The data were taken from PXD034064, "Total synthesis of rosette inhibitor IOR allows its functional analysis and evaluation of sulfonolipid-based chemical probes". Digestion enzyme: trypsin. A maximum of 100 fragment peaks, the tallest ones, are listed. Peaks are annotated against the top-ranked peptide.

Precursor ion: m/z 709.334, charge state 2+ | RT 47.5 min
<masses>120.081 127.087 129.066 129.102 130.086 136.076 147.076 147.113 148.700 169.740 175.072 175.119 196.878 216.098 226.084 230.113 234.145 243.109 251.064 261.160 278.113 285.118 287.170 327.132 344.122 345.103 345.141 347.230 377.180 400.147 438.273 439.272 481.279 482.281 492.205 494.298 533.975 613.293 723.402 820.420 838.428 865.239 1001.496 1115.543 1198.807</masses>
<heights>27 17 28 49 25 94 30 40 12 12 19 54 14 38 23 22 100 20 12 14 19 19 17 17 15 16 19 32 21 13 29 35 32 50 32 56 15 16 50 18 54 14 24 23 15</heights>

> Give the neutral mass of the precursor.
It comes to 1416.653 Da, via (m/z − 1.00728) × 2.

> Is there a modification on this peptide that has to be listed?
No, none to report.

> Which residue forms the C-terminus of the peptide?
That is lysine (K).

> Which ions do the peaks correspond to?
  147.113 y1 +K
  234.145 y2 +S
  347.230 y3 +L
  494.298 y4 +F
  723.402 y6 +TQ
  838.428 y7 +D
  1001.496 y8 +Y
  1115.543 y9 +N
  175.072 b2 +SS
  129.102 y1-18
  130.086 y1-17
  820.420 y7-18
  613.293 y10-18(2+)
  285.118 b3-18
  400.147 b4-17
  147.076 a2
  216.098 int(SQ)
  230.113 int(TQ)
  243.109 int(QN)
  261.160 int(FL)
  278.113 int(NY)
  327.132 int(DTQ-18)
  345.141 int(DTQ)
  377.180 int(TQF)
  120.081 Imm-F
  136.076 Imm-Y

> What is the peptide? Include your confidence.
SSQNYDTQFLSK (0.99)

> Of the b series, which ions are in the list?
b2.

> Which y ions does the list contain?
y1, y2, y3, y4, y6, y7, y8 and y9.